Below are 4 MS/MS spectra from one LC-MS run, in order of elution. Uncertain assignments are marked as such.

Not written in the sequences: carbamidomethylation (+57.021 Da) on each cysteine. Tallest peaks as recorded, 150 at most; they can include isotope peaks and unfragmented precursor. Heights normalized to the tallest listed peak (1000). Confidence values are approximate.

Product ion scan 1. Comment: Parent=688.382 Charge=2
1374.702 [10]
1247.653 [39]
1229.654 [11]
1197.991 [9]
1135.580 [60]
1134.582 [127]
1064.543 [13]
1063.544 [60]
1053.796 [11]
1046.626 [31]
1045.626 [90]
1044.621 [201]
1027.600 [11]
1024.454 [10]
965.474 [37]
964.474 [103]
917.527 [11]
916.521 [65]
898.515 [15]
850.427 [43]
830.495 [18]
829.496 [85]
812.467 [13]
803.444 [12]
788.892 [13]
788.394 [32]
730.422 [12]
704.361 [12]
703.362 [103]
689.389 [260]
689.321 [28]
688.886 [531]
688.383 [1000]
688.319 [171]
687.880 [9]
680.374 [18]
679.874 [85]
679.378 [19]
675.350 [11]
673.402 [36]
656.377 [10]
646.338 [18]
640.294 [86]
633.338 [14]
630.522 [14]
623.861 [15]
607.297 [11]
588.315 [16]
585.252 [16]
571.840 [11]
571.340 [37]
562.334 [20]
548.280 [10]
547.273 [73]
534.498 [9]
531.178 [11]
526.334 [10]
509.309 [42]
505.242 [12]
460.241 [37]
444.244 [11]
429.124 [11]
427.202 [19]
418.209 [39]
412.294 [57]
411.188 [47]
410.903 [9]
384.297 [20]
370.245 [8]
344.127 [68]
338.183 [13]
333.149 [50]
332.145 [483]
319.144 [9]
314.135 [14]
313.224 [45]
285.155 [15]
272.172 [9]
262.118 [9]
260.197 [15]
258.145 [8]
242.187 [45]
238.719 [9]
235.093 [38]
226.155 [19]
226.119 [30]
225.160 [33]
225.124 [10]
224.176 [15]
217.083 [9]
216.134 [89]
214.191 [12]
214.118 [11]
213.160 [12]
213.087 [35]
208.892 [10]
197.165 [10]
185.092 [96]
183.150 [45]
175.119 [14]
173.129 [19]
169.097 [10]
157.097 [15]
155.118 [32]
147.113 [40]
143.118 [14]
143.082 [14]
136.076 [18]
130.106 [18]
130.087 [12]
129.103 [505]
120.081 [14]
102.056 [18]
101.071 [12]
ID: KLAVNFGVSKPSE [high, 99%]
Fragment annotation: [(235.09, "y2"), (332.15, "y3"), (460.24, "y4"), (547.27, "y5"), (646.34, "y6"), (703.36, "y7"), (850.43, "y8"), (964.47, "y9"), (1063.54, "y10"), (1134.58, "y11"), (1247.65, "y12"), (242.19, "b2"), (313.22, "b3"), (412.29, "b4"), (526.33, "b5"), (673.40, "b6"), (730.42, "b7"), (829.50, "b8"), (916.52, "b9"), (1044.62, "b10"), (571.34, "b11++"), (217.08, "y2-H2O"), (314.14, "y3-H2O"), (1229.65, "y12-H2O"), (224.18, "b2-H2O"), (225.16, "b2-NH3"), (509.31, "b5-NH3"), (656.38, "b6-NH3"), (812.47, "b8-NH3"), (898.52, "b9-H2O"), (1027.60, "b10-NH3"), (562.33, "b11-H2O++"), (214.19, "a2"), (384.30, "a4"), (679.38, "p-H2O++"), (679.87, "p-NH3++"), (688.38, "p++"), (129.10, "int. GV-CO"), (157.10, "int. GV"), (185.09, "int. PS"), (214.12, "int. VN"), (216.13, "int. SK"), (226.16, "int. KP"), (262.12, "int. NF"), (285.16, "int. AVN"), (418.21, "int. VNFG"), (102.06, "E immonium"), (120.08, "F immonium"), (130.11, "int. GV-CO iso1"), (333.15, "y3 iso1"), (548.28, "y5 iso1"), (571.84, "b11++ iso1"), (680.37, "p-NH3++ iso1"), (688.89, "p++ iso1"), (689.39, "p++ iso2"), (704.36, "y7 iso1"), (830.50, "b8 iso1"), (917.53, "b9 iso1"), (965.47, "y9 iso1"), (1045.63, "b10 iso1"), (1046.63, "b10 iso2"), (1064.54, "y10 iso1"), (1135.58, "y11 iso1")]

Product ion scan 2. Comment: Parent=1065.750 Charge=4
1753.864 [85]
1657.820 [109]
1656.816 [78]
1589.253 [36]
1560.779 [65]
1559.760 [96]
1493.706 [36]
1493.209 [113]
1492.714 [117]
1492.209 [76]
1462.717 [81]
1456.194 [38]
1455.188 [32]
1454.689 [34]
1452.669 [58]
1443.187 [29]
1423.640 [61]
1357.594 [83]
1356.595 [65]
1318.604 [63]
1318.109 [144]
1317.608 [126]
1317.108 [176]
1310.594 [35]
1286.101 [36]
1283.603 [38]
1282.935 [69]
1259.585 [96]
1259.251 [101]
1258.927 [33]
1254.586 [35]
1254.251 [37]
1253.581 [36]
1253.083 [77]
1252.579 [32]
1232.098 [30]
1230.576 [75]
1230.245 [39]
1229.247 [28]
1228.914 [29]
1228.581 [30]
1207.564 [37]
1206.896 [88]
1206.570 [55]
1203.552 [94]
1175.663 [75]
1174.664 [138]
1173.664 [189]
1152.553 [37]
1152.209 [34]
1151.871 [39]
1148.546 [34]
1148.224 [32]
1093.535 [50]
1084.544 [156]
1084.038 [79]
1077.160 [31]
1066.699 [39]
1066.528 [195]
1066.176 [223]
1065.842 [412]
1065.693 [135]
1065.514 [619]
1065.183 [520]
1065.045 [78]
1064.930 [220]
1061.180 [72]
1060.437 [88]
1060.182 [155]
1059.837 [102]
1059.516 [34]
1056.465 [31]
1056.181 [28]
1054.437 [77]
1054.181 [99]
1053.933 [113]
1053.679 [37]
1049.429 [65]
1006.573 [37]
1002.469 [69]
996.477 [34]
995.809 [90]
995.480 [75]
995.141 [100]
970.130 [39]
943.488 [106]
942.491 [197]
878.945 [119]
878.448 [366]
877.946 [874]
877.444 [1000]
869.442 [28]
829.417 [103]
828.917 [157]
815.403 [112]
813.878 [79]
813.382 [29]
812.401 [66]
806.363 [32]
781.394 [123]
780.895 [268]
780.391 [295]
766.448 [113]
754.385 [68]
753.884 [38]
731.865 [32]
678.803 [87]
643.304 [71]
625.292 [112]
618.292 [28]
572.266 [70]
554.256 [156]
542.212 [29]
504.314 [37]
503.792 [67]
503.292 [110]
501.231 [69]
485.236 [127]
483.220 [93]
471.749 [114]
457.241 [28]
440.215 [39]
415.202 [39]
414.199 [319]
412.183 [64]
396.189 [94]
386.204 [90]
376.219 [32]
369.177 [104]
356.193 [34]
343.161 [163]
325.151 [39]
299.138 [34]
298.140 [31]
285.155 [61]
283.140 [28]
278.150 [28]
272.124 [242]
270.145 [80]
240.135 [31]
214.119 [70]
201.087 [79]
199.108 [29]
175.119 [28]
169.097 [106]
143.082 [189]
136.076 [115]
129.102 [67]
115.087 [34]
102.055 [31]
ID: AAEAAASAYYNPGN[Deamidated]PHNVYMPTSQPPPPPYYPPEDKKTQ [very low, 35%] or AAEAAASAYYNPGNPHN[Deamidated]VYMPTSQPPPPPYYPPEDKKTQ [very low, 30%] or AAEAAASAYYNPGNPHNVYMPTSQPPPPPYYPPEDKKTQ at M+1 [very low, 10%] or AAEAAASAYYNPGNPHNVYMPTSQ[Deamidated]PPPPPYYPPEDKKTQ [very low, 10%]
Fragment annotation, assuming the first: [(376.22, "y3"), (504.31, "y4"), (942.49, "y8"), (471.75, "y8++"), (1462.72, "y12"), (731.87, "y12++"), (1559.76, "y13"), (780.39, "y13++"), (1656.82, "y14"), (828.92, "y14++"), (1753.86, "y15"), (877.44, "y15++"), (1084.04, "y19++"), (1454.69, "y25++"), (970.13, "y25+++"), (1589.25, "y28++"), (1059.84, "y28+++"), (1206.57, "y31+++"), (1230.25, "y32+++"), (1259.25, "y33+++"), (1282.94, "y34+++"), (143.08, "b2"), (272.12, "b3"), (343.16, "b4"), (414.20, "b5"), (485.24, "b6"), (572.27, "b7"), (643.30, "b8"), (806.36, "b9"), (325.15, "b4-H2O"), (396.19, "b5-H2O"), (554.26, "b7-H2O"), (625.29, "b8-H2O"), (115.09, "a2"), (386.20, "a5"), (457.24, "a6"), (199.11, "int. PT"), (201.09, "int. AE"), (214.12, "int. NV"), (618.29, "int. PPPYY"), (102.06, "E immonium"), (136.08, "Y immonium"), (415.20, "b5 iso1"), (780.90, "y13++ iso1"), (781.39, "y13++ iso2"), (829.42, "y14++ iso1"), (877.95, "y15++ iso1"), (878.45, "y15++ iso2"), (878.95, "y15++ iso3"), (943.49, "y8 iso1"), (1084.54, "y19++ iso1"), (1206.90, "y31+++ iso1"), (1230.58, "y32+++ iso1"), (1259.59, "y33+++ iso1"), (1455.19, "y25++ iso1"), (1657.82, "y14 iso1")]

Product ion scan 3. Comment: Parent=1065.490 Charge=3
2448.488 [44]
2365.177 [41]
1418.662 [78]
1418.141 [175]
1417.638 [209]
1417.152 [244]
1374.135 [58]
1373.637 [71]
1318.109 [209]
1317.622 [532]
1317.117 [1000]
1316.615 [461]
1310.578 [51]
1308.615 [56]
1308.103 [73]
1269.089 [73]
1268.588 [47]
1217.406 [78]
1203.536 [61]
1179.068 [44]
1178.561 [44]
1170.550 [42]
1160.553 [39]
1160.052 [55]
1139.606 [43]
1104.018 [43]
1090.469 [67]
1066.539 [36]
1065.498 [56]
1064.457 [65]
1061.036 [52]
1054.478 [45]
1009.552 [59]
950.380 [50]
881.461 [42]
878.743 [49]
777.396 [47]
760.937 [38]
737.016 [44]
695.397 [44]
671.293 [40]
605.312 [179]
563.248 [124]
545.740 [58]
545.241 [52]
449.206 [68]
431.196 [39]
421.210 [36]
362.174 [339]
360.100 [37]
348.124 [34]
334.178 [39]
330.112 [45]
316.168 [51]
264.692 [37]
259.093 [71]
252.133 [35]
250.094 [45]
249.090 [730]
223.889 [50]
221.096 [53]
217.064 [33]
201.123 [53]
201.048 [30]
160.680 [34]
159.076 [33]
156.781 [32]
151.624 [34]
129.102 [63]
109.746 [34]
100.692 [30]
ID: M[Oxidation]TLSNPSELDELMSEEAYEKYIKSIEE [fairly high, 90%]
Fragment annotation: [(605.31, "y5"), (881.46, "y7"), (1009.55, "y8"), (1160.05, "y19++"), (1316.62, "y22++"), (1373.64, "y23++"), (1417.15, "y24++"), (249.09, "b2"), (362.17, "b3"), (449.21, "b4"), (563.25, "b5"), (259.09, "y2-H2O"), (1308.10, "y22-NH3++"), (431.20, "b4-H2O"), (545.24, "b5-H2O"), (221.10, "a2"), (334.18, "a3"), (421.21, "a4"), (1065.50, "p+++"), (201.12, "int. LS"), (330.11, "int. MSE-H2O"), (348.12, "int. MSE"), (671.29, "int. PSELDE"), (250.09, "b2 iso1"), (1160.55, "y19++ iso1"), (1308.62, "y22-NH3++ iso1"), (1317.12, "y22++ iso1"), (1317.62, "y22++ iso2"), (1374.14, "y23++ iso1")]

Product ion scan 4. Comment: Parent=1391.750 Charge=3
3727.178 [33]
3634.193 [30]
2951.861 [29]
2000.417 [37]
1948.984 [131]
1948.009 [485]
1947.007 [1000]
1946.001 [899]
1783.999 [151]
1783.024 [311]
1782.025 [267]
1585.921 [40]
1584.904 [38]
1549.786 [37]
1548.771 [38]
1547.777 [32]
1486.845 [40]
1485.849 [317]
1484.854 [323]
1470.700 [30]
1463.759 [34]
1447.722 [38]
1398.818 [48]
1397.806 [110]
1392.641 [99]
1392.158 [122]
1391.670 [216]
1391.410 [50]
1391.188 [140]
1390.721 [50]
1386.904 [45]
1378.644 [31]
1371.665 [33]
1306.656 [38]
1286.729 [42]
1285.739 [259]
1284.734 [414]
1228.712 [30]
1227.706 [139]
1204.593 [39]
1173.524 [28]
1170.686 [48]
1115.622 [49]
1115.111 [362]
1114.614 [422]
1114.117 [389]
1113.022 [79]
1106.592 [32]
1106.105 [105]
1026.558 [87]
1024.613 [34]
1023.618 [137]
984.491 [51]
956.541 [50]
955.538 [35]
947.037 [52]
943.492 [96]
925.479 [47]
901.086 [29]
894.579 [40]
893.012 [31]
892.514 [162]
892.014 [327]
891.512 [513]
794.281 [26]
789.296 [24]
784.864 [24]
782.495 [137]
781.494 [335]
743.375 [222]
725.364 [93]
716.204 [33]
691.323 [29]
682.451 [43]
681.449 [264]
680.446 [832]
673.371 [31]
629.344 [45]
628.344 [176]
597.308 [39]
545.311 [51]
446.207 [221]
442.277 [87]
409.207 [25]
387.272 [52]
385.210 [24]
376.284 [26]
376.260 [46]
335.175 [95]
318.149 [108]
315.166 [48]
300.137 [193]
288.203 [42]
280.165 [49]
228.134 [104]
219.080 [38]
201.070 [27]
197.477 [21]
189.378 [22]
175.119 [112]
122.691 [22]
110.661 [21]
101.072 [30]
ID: EAMNYEGSPIKVTLATLKMSVQPTVSLGGFEITPPVVLR [fairly high, 90%]
Fragment annotation: [(175.12, "y1"), (288.20, "y2"), (387.27, "y3"), (680.45, "y6"), (781.49, "y7"), (894.58, "y8"), (1023.62, "y9"), (1170.69, "y10"), (1227.71, "y11"), (1284.73, "y12"), (1397.81, "y13"), (1484.85, "y14"), (1782.03, "y17"), (891.51, "y17++"), (955.54, "y18++"), (1114.12, "y21++"), (947.04, "y18-NH3++"), (201.07, "int. MS-H2O"), (219.08, "int. MS"), (228.13, "int. VQ"), (300.14, "int. MSV-H2O"), (315.17, "int. SVQ"), (318.15, "int. MSV"), (385.21, "int. PTVS"), (446.21, "int. MSVQ"), (101.07, "Q immonium"), (681.45, "y6 iso1"), (682.45, "y6 iso2"), (782.50, "y7 iso1"), (892.01, "y17++ iso1"), (892.51, "y17++ iso2"), (893.01, "y17++ iso3"), (1024.61, "y9 iso1"), (1114.61, "y21++ iso1"), (1115.11, "y21++ iso2"), (1115.62, "y21++ iso3"), (1228.71, "y11 iso1"), (1285.74, "y12 iso1"), (1398.82, "y13 iso1"), (1485.85, "y14 iso1"), (1486.85, "y14 iso2"), (1783.02, "y17 iso1")]

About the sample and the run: The biological source of the sample is Homo sapiens. Sample details: strain: K562; material: cytoplasmic fraction; extract: total protein; method: nanoLC-MS/MS Q Exactive Plus, data-dependent. For these spectra the fragmentation method was HCD.